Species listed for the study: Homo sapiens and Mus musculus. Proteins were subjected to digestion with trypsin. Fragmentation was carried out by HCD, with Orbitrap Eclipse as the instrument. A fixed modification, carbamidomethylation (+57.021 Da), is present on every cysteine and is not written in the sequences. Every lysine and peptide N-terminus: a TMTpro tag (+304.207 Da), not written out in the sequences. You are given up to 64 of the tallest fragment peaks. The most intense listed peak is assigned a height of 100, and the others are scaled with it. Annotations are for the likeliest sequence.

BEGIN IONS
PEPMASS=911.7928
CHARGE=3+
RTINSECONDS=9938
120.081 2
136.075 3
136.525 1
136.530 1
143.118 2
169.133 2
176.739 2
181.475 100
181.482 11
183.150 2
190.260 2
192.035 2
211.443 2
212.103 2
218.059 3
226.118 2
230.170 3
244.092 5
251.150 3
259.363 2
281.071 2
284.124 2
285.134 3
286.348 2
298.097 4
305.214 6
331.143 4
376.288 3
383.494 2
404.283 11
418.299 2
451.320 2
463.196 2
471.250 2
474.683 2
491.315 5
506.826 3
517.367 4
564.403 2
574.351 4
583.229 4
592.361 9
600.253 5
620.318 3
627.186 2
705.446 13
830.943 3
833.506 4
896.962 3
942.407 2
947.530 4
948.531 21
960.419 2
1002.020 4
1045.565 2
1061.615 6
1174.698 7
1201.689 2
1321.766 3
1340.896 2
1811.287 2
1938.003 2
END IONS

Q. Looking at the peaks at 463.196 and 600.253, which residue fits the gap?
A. The match is histidine (H): gap 137.057, residue mass 137.059.

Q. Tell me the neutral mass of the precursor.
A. From (m/z − 1.00728) × 3 we get 2732.357 Da.

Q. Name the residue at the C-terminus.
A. Asparagine, i.e. N.

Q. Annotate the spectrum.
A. 463.196 = y4 | 600.253 = y5 | 404.283 = b1 | 491.315 = b2 | 592.361 = b3 | 705.446 = b4 | 833.506 = b5 | 948.531 = b6 | 1061.615 = b7 | 1174.698 = b8 | 1321.766 = b9 | 830.943 = b12++ | 583.229 = y5-NH3 | 574.351 = b3-H2O | 1002.020 = b15-H2O++ | 376.288 = a1 | 331.143 = internal-CGL | 120.081 = imm(F) | 305.214 = tag ion

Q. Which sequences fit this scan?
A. VSTLQDLLFHSDCVTLHCGLN
Estimated probability: 0.99
Not ruled out: none